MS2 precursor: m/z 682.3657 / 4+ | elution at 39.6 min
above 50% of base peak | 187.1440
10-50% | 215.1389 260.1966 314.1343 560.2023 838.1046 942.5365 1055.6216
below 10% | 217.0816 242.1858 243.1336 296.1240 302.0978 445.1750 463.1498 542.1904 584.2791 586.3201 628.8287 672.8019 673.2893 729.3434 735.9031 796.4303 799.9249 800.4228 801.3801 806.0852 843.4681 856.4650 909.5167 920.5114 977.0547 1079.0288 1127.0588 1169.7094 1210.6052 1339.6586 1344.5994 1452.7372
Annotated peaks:
ion	m/z
a2	187.1440
b2	215.1389
int. SE	217.0816
y2-H2O	242.1858
int. LE	243.1336
y2	260.1966
int. PSE-H2O	296.1240
int. EGD	302.0978
int. PSE	314.1343
int. PSEM	445.1750
int. SEMD	463.1498
int. PSEMD	560.2023
y5	586.3201
y22^4	628.8287
int. PSEMDI	673.2893
y14^2	799.9249
y14^2 M+1	800.4228
y22^3	838.1046
y7	843.4681
y15^2	856.4650
y16^2	920.5114
y8	942.5365
y17^2	977.0547
y9	1055.6216
Best candidate: TLPSEMDIKLEGDEIIVTRPNDLK [90%]
Formula: C118H200N30O41S | Calculated monoisotopic mass: 2725.4208 Da | Explained intensity: 83% | Bonds covered: 10 of 23 | Protein's organism: Roseburia intestinalis | Observed mass: 2725.434 Da | Residues whose order the peaks leave open: T1-L2, P3-D7, E11-I15, T18-R19, P20-D22, L23-K24

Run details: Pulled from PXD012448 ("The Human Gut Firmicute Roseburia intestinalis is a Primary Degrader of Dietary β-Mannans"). Sample from Roseburia intestinalis L1-82. The sample: strain: L1-82; genome: PRJNA30005; medium: YCFA with 0.5% acetylated galactoglucomannan; time: mid-exponential phase. The digesting enzyme was trypsin. Precursors were fragmented using HCD; instrument: Q Exactive.